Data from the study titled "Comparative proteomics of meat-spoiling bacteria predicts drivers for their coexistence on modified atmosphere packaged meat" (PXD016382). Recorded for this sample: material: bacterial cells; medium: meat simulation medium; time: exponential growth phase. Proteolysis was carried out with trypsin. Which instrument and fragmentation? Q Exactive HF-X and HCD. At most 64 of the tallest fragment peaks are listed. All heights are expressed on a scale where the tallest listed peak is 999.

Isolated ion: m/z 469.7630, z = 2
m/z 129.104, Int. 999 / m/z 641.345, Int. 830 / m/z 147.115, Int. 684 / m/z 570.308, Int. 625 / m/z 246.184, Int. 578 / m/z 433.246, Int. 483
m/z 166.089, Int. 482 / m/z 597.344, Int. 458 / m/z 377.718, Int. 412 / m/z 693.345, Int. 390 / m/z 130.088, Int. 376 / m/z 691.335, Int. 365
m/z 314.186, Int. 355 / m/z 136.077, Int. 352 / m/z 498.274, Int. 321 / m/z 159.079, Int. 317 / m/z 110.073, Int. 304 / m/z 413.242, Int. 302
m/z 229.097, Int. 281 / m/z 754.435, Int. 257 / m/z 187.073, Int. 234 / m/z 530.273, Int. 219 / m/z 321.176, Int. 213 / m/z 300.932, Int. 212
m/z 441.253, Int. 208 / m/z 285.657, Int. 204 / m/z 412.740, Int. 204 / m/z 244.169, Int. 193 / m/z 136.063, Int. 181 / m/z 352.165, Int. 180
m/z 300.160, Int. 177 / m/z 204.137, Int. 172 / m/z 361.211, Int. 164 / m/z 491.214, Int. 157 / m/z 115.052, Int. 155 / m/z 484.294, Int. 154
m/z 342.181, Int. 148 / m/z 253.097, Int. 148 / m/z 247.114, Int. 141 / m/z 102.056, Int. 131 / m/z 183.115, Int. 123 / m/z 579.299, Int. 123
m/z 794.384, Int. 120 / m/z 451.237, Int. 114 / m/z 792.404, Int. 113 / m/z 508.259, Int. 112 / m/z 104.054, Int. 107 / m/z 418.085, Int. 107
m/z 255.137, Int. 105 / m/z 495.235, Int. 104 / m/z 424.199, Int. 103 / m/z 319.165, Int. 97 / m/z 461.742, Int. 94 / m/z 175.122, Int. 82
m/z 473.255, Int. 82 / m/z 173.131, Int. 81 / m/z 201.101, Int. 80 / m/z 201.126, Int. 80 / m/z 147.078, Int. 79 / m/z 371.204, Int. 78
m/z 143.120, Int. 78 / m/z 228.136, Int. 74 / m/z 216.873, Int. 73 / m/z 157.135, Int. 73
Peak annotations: 147.115 = y1 | 246.184 = y2 | 361.211 = y3 | 498.274 = y4 | 597.344 = y5 | 412.740 = y8++ | 115.052 = b2 | 229.097 = b4 | 342.181 = b5 | 441.253 = b6 | 693.345 = b8 | 792.404 = b9 | 129.104 = y1-H2O | 130.088 = y1-NH3 | 201.101 = a4 | 314.186 = a5 | 228.136 = int GGI | 352.165 = int VHD | 451.237 = int VHDV | 110.073 = imm. H
Best match: GGGGIVHDVK 99%
PTMs: none; Theoretical neutral mass: 937.4981 Da; Precursor mass error: +14.2 ppm; Measured neutral mass: 937.511 Da; Order taken from the database: none